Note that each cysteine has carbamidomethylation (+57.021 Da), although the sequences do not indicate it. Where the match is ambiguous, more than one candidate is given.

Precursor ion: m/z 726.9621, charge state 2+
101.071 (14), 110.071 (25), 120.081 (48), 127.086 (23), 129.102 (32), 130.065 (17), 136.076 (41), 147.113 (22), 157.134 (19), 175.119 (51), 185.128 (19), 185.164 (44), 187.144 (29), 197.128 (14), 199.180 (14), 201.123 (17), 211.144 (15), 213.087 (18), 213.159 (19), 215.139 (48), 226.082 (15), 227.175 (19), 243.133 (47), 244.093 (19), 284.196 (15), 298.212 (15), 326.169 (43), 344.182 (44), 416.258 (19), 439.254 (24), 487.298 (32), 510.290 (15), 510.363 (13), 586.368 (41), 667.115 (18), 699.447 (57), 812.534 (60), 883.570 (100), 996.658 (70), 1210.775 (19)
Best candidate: LETILALLVALQR (confidence 99%)
Error: +1.4 ppm
Explained intensity: 69%
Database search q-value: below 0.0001
Assigned peaks:
101.071 14 immonium Q
110.071 25 none
120.081 48 none
127.086 23 none
129.102 32 none
130.065 17 none
136.076 41 none
147.113 22 none
157.134 19 internal LA-CO
175.119 51 y1
185.128 19 internal LA
185.164 44 internal LV-CO
187.144 29 none
197.128 14 none
199.180 14 internal IL-CO
201.123 17 none
211.144 15 none
213.087 18 none
213.159 19 internal LV
215.139 48 a2
226.082 15 none
227.175 19 internal IL
243.133 47 b2
244.093 19 none
284.196 15 internal LVA
298.212 15 internal ILA
326.169 43 b3-H2O
344.182 44 b3
416.258 19 y3
439.254 24 b4-H2O
487.298 32 y4
510.290 15 none
510.363 13 none
586.368 41 y5
667.115 18 none
699.447 57 y6
812.534 60 y7
883.570 100 y8
996.658 70 y9
1210.775 19 y11

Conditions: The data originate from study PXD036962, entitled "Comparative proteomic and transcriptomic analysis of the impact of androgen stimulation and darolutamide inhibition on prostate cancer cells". The sample was taken from Homo sapiens. Androgen-sensitive VCaP prostate cancer cells were stimulated with the synthetic androgen R1881 and treated with the AR antagonist darolutamide, and profiled by label-free proteomics at two time points. The study compares protein responses with transcript responses to androgen stimulation and AR inhibition. VCaP cells lysed in 5% SDS, trypsin digestion (S-trap), high-pH reverse phase fractionation into 6 fractions, 2 h nanoLC-MS/MS on Q Exactive Plus, label-free quantification with MaxQuant. Experimental condition: strain: VCaP; material: prostate cancer cell line. The sample was digested using trypsin. Run on Q Exactive Plus, fragmented with HCD.